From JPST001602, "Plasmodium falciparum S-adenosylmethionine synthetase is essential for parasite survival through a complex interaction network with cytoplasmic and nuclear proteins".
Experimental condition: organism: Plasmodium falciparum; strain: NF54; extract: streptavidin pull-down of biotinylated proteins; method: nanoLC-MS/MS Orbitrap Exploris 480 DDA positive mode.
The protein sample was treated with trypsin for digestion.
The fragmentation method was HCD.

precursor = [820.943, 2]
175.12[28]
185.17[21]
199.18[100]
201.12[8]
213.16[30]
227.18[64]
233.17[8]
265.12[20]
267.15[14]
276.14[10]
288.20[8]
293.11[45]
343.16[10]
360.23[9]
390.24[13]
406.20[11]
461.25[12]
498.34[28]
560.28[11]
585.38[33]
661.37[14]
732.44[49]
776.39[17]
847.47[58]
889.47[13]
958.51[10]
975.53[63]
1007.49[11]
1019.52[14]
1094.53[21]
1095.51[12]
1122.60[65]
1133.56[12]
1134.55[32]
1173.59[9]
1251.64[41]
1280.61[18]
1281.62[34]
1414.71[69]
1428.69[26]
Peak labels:
  175.12 y1 +R
  288.20 y2 +L
  498.34 y4 +PI
  585.38 y5 +S
  732.44 y6 +F
  847.47 y7 +D
  975.53 y8 +Q
  1122.60 y9 +F
  1251.64 y10 +E
  1414.71 y11 +Y
  227.18 b2 +II
  390.24 b3 +Y
  958.51 y8-NH3
  776.39 b6-H2O
  199.18 a2
  265.12 int YE-CO
  276.14 int FQ
  293.11 int YE
  406.20 int IYE
Proposed sequence: IIYEFQDFSPILR
Match probability: 0.99
Mods: none; Backbone bonds with an ion: 10 of 12; Precursor neutral mass: 1639.871 Da; Order not fixed by the main ion series: P10-I11